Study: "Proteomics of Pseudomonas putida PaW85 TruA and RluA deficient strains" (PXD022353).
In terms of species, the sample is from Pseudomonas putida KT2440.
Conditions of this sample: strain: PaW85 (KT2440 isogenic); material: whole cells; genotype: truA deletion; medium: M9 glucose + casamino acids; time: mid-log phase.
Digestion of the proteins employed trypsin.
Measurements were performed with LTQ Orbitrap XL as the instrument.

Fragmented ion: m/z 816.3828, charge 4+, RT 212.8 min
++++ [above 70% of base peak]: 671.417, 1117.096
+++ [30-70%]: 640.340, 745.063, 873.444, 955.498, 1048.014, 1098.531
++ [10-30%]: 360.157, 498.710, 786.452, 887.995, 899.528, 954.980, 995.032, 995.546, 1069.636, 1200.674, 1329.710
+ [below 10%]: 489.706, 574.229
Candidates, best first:
  QGSGNFGYNAATGEYGDMIEMGILDPAKVTR - 0.90
Modified residues: none
Molecular formula: C140H216N38O48S2
Calculated monoisotopic mass: 3261.5071 Da
Precursor mass error: -1.5 ppm
Cleavages seen: 10 of 30
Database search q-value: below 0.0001
From protein: Chaperonin GroEL (groEL, Q88N55)
Protein positions: 471-501
Protein's organism: Pseudomonas putida
Residues whose order the peaks leave open: Q1-A11, G13-E14, G16-I19, G22-I23, P26-R31
Interpreted peaks: 360.157 [internal DMI]; 574.229 [b6-NH3]; 671.417 [y6]; 786.452 [y7]; 873.444 [y16^2+]; 899.528 [y8]; 954.980 [y17^2+]; 1048.014 [y19^2+]; 1069.636 [y10]; 1098.531 [y20^2+]; 1200.674 [y11]; 1329.710 [y12]